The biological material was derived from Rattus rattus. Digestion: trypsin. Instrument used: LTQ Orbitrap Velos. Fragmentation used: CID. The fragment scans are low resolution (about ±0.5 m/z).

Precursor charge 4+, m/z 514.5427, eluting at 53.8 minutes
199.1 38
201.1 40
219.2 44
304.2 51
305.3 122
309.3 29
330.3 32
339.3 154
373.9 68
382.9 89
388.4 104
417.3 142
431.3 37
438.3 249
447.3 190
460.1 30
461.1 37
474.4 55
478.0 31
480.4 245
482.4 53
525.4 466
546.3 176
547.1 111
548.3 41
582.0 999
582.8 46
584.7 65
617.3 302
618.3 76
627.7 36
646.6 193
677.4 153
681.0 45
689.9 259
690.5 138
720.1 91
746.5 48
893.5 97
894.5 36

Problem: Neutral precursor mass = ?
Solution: Neutral mass = 4 × (m/z − 1.00728) = 2054.142 Da.

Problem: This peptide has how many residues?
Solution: Peptide length = 12 residues.

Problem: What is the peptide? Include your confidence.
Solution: [+42.0106]-SDK[+304.2054]SELK[+304.2054]AELER 99%

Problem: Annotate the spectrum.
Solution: {"304.2": "y2", "309.3": "y5++", "339.3": "b3++", "382.9": "b4++", "388.4": "y7+++", "417.3": "y3", "447.3": "b5++", "480.4": "b7+++", "525.4": "y6++", "546.3": "y4", "582.0": "y7++", "617.3": "y5", "618.3": "y5 M+1", "646.6": "y8++", "677.4": "b3", "681.0": "y9-H2O++", "689.9": "y9++", "720.1": "b7++", "893.5": "b5", "894.5": "b5 M+1"}

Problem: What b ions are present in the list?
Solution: b3, b4, b5 and b7.